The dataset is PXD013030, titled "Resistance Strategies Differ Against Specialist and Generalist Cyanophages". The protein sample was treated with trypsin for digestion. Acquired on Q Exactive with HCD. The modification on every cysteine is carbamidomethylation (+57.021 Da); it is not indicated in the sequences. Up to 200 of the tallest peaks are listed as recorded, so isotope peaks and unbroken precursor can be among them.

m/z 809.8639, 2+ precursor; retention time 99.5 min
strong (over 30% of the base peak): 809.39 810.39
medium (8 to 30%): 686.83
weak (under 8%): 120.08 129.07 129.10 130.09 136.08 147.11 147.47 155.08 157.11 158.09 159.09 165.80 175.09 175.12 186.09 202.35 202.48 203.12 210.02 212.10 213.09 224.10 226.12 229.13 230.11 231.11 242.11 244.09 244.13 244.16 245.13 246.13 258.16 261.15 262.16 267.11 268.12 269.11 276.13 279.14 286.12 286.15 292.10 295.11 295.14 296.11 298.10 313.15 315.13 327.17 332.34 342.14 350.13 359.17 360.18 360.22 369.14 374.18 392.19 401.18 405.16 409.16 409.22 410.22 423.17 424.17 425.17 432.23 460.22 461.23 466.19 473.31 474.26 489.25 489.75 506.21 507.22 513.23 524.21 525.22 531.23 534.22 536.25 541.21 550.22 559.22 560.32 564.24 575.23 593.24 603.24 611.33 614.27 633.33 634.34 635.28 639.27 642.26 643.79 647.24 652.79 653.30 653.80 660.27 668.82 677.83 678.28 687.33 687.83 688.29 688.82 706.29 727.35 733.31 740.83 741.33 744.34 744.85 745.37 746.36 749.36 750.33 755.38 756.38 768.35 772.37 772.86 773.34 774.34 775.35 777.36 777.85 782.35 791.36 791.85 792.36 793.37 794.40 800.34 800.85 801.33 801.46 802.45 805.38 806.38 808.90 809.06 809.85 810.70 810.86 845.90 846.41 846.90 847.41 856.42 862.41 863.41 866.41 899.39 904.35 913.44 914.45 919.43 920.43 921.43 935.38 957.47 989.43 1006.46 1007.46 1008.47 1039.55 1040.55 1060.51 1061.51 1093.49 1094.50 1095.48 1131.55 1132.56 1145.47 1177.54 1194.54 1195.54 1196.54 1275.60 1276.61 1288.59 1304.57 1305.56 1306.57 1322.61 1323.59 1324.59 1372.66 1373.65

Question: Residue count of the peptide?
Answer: 16 amino acid residues.

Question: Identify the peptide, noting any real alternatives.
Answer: MDPGSAFGTGSHPTTR, 0.99

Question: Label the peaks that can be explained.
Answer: 175.12 is y1, 474.26 is y4, 611.33 is y5, 755.38 is y7, 856.42 is y8, 913.44 is y9, 1060.51 is y10, 1131.55 is y11, 1275.60 is y13, 1372.66 is y14, 686.83 is y14(2+), 744.34 is y15(2+), 559.22 is b6, 706.29 is b7, 1145.47 is b12, 157.11 is y1-18, 158.09 is y1-17, 258.16 is y2-18, 677.83 is y14-18(2+), 541.21 is b6-18, 564.24 is b12-18(2+), 800.85 is precursor-18(2+), 224.10 is internal-PGS-18, 242.11 is internal-PGS, 276.13 is internal-AFG, 460.22 is internal-PGSAF, 120.08 is Imm-F, 687.33 is y14(2+) isotope, 687.83 is y14(2+) 2nd isotope, 744.85 is y15(2+) isotope, 756.38 is y7 isotope, 914.45 is y9 isotope, 1061.51 is y10 isotope, 1132.56 is y11 isotope, 1276.61 is y13 isotope, 1373.65 is y14 isotope

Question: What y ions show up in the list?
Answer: y1, y4, y5, y7, y8, y9, y10, y11, y13, y14 and y15.

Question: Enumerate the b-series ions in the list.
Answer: b6, b7 and b12.

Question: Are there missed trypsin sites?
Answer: Count: 0.